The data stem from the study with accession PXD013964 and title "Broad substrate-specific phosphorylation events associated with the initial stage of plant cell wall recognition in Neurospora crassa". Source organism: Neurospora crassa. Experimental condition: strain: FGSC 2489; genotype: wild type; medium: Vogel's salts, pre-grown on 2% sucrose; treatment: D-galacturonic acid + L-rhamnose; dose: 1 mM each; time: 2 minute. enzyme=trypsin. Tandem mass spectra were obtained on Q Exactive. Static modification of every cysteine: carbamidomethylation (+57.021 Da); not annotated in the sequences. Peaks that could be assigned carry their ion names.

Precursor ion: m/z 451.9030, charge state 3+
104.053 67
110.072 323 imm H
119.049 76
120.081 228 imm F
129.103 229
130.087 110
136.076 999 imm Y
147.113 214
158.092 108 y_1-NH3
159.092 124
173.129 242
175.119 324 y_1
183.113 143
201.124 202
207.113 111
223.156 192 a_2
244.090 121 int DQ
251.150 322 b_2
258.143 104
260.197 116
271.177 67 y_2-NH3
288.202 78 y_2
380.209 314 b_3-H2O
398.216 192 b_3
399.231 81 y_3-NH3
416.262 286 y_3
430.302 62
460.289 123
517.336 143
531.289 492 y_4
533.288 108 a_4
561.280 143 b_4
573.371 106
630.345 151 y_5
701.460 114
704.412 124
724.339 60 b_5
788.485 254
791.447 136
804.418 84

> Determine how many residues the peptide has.
10 residues.

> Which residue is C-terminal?
R (arginine).

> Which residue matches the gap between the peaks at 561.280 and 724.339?
Gap: 163.059 | Match: tyrosine (Y) | Residue mass: 163.063

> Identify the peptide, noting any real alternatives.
{"HLFYYVDQLR": "secure"}

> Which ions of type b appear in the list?
b2, b3, b4 and b5.

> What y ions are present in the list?
y1, y2, y3, y4 and y5.

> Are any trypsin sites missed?
No.